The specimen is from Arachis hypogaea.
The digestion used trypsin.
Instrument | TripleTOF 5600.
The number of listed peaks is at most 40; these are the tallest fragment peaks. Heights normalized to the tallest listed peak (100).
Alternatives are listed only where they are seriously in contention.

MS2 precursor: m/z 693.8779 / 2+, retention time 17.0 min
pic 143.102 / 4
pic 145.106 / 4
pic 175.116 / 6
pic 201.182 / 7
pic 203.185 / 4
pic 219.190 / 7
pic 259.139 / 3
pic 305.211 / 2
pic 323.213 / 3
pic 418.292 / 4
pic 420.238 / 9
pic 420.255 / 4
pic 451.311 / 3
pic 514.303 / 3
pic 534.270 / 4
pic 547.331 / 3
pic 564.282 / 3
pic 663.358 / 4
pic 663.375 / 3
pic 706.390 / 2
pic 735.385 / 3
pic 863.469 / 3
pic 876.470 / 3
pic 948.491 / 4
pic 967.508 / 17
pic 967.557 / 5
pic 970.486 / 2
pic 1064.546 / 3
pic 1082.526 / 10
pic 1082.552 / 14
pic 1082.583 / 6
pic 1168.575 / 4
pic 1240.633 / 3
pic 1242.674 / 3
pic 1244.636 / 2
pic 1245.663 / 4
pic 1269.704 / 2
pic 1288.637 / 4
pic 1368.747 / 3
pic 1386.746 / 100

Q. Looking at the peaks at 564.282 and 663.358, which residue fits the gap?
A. Spacing 99.076 -> valine (V), residue mass 99.068.

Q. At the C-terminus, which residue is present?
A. Arginine, symbol R.

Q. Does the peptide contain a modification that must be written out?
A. Yes. Modification(s): an iTRAQ 8-plex tag on the N-terminus.

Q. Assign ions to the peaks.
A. 175.116 (y(1)), 259.139 (y(2)-NH3), 305.211 (cleaved tag), 420.238 (b(1)), 564.282 (b(3)), 663.358 (b(4)), 706.390 (y(6)-H2O), 863.469 (b(6)), 967.508 (y(9)), 1386.746 (precursor)

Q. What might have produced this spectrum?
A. (itraq8)-DSGVISFTTR
Confidence: almost certain
Competing matches: nothing close